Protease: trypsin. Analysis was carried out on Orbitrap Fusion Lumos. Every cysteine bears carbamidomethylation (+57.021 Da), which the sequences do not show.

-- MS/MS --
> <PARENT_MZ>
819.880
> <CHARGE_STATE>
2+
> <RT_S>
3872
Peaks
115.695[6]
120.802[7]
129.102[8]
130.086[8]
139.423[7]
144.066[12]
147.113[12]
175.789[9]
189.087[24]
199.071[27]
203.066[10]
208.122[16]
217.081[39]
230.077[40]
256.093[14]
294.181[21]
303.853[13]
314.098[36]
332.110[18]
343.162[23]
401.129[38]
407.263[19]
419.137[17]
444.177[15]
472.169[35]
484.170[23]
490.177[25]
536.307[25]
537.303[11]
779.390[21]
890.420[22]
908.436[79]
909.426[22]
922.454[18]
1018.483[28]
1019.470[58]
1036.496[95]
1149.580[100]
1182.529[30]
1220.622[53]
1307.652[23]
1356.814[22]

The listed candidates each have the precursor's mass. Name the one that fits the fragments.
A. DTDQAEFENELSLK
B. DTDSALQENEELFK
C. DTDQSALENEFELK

Option B: DTDSALQENEELFK. Matches among the b and y ions: 4 for A, 14 for B and 7 for C.

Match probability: 0.99
Peak annotations:
129.10 y(1)-H2O
130.09 y(1)-NH3
147.11 y(1)
189.09 a(2)
199.07 b(2)-H2O
203.07 DS internal
217.08 b(2)
294.18 y(2)
314.10 b(3)-H2O
332.11 b(3)
401.13 b(4)-H2O
407.26 y(3)
419.14 b(4)
472.17 b(5)-H2O
490.18 b(5)
536.31 y(4)
779.39 y(6)
890.42 y(7)-H2O
908.44 y(7)
1018.48 y(8)-H2O
1019.47 y(8)-NH3
1036.50 y(8)
1149.58 y(9)
1220.62 y(10)
1307.65 y(11)